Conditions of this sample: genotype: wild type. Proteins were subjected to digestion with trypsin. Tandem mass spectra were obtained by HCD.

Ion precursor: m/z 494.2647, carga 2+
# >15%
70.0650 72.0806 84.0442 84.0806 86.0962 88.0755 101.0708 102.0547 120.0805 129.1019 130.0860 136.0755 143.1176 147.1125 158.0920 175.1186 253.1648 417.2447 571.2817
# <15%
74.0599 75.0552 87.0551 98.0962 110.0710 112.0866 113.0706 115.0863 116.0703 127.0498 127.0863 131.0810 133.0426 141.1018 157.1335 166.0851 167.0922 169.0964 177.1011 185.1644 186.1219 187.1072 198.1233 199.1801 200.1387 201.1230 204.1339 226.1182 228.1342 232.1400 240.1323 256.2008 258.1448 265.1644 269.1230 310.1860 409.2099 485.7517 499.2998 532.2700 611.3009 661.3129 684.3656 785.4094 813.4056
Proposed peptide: [Carbamidomethyl]-LREDLER
Probability: 0.80
Measured neutral mass: 986.515 Da
Peaks accounted for: 84.04 -> E-H2O immonium; 86.10 -> L/I immonium; 102.05 -> E immonium; 112.09 -> R-NH3 immonium; 143.12 -> a(1)+; 158.09 -> y(1)-NH3+; 175.12 -> y(1)+; 310.19 -> b(2)-NH3+; 409.21 -> y(6)++; 417.24 -> y(3)+; 485.75 -> prec-NH3++; 532.27 -> y(4)+; 571.28 -> b(4)+; 661.31 -> y(5)+; 684.37 -> b(5)+; 785.41 -> a(6)+; 813.41 -> b(6)+